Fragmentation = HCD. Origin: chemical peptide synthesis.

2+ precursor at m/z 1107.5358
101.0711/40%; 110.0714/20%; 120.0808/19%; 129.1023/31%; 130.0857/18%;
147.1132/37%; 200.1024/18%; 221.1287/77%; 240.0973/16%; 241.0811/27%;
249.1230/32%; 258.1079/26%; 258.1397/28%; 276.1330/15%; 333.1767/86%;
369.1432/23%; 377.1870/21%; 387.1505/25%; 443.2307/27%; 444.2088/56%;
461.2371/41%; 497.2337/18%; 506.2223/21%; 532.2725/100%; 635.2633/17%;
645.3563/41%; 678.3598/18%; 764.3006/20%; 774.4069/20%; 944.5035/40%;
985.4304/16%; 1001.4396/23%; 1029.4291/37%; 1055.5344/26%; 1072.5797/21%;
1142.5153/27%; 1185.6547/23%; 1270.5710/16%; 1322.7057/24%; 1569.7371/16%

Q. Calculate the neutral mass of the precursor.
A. From (m/z − 1.00728) × 2 we get 2213.057 Da.

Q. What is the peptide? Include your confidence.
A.
1) TFQEEEQHLQGLEIAQGEK: near certain

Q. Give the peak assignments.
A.
- y5, 532.2725
- y3, 333.1767
- a2, 221.1287
- y4-NH3, 444.2088
- y4, 461.2371
- y6, 645.3563
- y9, 944.5035
- imm Q, 101.0711
- y1, 147.1132
- b8, 1029.4291
- b2, 249.1230
- y1-H2O, 129.1023
- y2-H2O, 258.1397
- y4-H2O, 443.2307
- b9, 1142.5153
- internal-QE, 258.1079
- y10-NH3, 1055.5344
- internal-QEE, 387.1505
- y12, 1322.7057
- y11, 1185.6547
- a8, 1001.4396
- internal-QEE-H2O, 369.1432
- y10, 1072.5797
- b4, 506.2223
- b3, 377.1870
- b6, 764.3006
- imm H, 110.0714
- y7, 774.4069
- imm F, 120.0808
- y1-NH3, 130.0857
- internal-AQ, 200.1024
- b5, 635.2633
- internal-QE-H2O, 240.0973
- b13, 1569.7371
- b10, 1270.5710
- internal-FQ, 276.1330

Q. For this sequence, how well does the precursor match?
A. Calculation gives m/z 1107.5373, hence an error of -1.4 ppm.

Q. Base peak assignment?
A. m/z 532.2725: y5, the last 5 residues (AQGEK), charge 1+.

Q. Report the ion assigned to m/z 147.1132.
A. At m/z 147.1132: y1, corresponding to the last residue (K), charge 1+.

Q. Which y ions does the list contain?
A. y1, y3, y4, y5, y6, y7, y9, y10, y11 and y12.